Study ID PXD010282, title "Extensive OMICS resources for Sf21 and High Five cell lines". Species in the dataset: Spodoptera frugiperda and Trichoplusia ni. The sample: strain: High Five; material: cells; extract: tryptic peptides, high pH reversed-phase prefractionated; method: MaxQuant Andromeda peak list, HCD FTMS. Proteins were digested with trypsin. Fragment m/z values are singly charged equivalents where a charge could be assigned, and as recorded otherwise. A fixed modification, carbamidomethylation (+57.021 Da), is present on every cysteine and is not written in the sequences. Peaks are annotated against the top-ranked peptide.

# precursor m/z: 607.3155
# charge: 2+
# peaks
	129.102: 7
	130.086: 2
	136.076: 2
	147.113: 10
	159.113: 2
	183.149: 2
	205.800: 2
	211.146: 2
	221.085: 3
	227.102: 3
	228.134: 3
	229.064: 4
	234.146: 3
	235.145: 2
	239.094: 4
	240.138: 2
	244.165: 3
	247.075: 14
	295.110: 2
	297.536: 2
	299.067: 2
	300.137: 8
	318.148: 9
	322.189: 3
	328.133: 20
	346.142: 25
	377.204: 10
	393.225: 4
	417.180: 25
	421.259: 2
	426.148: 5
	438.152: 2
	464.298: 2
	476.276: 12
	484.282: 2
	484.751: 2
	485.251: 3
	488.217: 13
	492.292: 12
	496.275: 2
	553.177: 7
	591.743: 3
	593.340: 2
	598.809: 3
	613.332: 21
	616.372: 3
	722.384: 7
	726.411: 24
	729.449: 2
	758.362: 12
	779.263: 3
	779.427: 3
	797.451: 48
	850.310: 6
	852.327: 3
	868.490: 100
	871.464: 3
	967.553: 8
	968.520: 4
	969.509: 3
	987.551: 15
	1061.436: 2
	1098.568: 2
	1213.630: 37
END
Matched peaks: y1 +K (147.113) | y3 +TE (377.204) | y4 +V (476.276) | y5 +H (613.332) | y6 +L (726.411) | y7 +A (797.451) | y8 +A (868.490) | y9 +V (967.553) | y9++ (484.282) | b2 +[+27.9949]-MS (247.075) | b3 +V (346.142) | b4 +A (417.180) | b5 +A (488.217) | y1-H2O (129.102) | y1-NH3 (130.086) | b2-H2O (229.064) | b3-H2O (328.133) | a3 (318.148) | parent-NH3++ (598.809) | parent (1213.630) | internal-ALH (322.189) | internal-AALH (393.225) | internal-ALHV (421.259)
Best match: [+27.9949]-MSVAALHVTEK
Reliability: very likely
Calculated mass: 1212.6173 Da | Precursor error: -0.7 ppm | Explained intensity: 72% | Bond coverage: 8 of 10 | Measured neutral mass: 1212.616 Da | Order not fixed by the main ion series: M1-S2, T9-E10